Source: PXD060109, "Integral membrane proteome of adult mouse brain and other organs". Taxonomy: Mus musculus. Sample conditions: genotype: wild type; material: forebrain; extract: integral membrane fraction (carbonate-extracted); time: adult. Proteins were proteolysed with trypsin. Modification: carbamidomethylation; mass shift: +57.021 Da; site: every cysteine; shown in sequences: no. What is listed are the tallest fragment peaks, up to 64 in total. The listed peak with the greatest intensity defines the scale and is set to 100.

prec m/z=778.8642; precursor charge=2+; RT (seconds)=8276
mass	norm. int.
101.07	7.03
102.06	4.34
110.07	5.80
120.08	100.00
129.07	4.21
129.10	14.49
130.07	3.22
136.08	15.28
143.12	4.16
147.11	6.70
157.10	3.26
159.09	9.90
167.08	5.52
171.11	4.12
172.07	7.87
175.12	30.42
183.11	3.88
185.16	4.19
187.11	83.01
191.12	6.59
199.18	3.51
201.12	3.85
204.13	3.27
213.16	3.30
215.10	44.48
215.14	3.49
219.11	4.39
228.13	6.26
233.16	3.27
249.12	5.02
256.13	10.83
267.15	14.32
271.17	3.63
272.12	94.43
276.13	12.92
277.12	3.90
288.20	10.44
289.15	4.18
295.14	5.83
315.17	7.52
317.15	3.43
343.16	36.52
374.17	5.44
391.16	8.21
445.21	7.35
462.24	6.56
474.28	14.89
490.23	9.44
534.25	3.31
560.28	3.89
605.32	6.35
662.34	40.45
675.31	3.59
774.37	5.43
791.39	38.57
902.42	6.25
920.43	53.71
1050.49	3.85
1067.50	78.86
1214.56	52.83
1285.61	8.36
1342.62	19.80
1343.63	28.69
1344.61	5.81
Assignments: immonium F = 120.08, b3 = 272.12, a2 = 187.11, y8 = 1067.50, y7 = 920.43, y9 = 1214.56, b2 = 215.10, y5 = 662.34, y6 = 791.39, b4 = 343.16, y1 = 175.12, y11 M+1 = 1343.63, y11 = 1342.62, y3 = 474.28, internal VG-CO = 129.10, internal FF-CO = 267.15, internal GAF = 276.13, y2 = 288.20, immonium W = 159.09, b5 = 490.23, y10 = 1285.61, a4 = 315.17, internal GA-CO = 101.07, internal AF-CO = 191.12, a5 = 462.24, y4 = 605.32, internal VGA = 228.13, y7-H2O = 902.42, internal FF = 295.14, internal FE-CO = 249.12, internal AF = 219.11, immonium E = 102.06, internal GA = 129.07, internal FE = 277.12, y2-NH3 = 271.17, y8^2 = 534.25, internal VG = 157.10
Leading candidate: DVGAFFEEGMWLR
How sure: very strong, 99%
Competing matches: none
Chemical formula: C72H101N17O20S; Matched intensity: 86%; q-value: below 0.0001; Source protein: Contactin-associated protein-like 2 (Cntnap2, Q9CPW0); Location: 1004-1016